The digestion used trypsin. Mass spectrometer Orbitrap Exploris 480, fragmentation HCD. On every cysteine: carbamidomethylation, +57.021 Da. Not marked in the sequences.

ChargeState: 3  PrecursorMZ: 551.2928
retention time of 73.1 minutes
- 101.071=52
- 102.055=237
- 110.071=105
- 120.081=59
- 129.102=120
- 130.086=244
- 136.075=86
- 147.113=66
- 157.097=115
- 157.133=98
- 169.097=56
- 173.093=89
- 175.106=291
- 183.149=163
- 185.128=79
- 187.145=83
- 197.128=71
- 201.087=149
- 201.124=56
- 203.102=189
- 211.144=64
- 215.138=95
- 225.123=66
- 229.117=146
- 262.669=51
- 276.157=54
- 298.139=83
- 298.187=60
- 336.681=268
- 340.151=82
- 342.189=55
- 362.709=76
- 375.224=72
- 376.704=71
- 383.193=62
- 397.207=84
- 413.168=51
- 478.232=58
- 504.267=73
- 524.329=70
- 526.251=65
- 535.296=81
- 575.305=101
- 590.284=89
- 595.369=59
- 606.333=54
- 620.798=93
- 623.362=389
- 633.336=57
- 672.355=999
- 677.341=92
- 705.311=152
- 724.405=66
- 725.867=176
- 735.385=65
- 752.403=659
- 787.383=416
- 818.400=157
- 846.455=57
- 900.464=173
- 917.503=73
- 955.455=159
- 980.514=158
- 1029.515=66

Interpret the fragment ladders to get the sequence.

Precursor (3+) at m/z 551.2928: neutral mass 1650.857 Da.

y-ion series, C-terminus onward, starting at 19.018 (water plus a proton):
y1 147.113: +128.095 = K
y2 276.157: +129.044 = E
y3 375.224: +99.067 = V
y4 504.267: +129.043 = E
y5 575.305: +71.038 = A
y6 672.355: +97.050 = P
y7 787.383: +115.028 = D
y8 900.464: +113.081 = L/I
y9 1029.515: +129.051 = E
Spacing between the final y ion and MH+: 622.35 = an unresolved gap

b series, reading in from the N-terminus, initial value a proton (1.007):
b 342.189: +341.182 = an unresolved gap
b 623.362: +281.173 = an unresolved gap
b 752.403: +129.041 = E
b 980.514: +228.111 = possibly D + L/I, or E + V, or M + P (order not shown)

Reading, N- to C-terminus: [gap 341.182][gap 281.173]ELDPAEVEK (unresolved stretches are given as masses). Any L could be I.

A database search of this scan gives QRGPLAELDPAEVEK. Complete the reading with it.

341.182 Da is QRG, whose residues add up to 341.181.
281.173 Da is PLA, whose residues add up to 281.174.
Peptide mass: 1650.858 Da (calculated).

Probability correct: 0.99
Fragment ions: a1 at 101.07, imm. E at 102.06, y1-H2O at 129.10, y1-NH3 at 130.09, y1 at 147.11, int LA-CO at 157.13, int PA at 169.10, int AE-CO at 173.09, int PL-CO at 183.15, int LA at 185.13, int AE at 201.09, int LD-CO at 201.12, int PL at 211.14, int LD at 229.12, y2 at 276.16, int PAE at 298.14, y6++ at 336.68, b3 at 342.19, y3 at 375.22, b7++ at 376.70, int LDPA at 397.21, int DPAE at 413.17, y4 at 504.27, int PAEVE at 526.25, b5-NH3 at 535.30, y5 at 575.31, a6 at 595.37, b6-NH3 at 606.33, b6 at 623.36, y6 at 672.36, a7 at 724.41, b7-NH3 at 735.39, b7 at 752.40, y7 at 787.38, y8 at 900.46, b9 at 980.51, y9 at 1029.52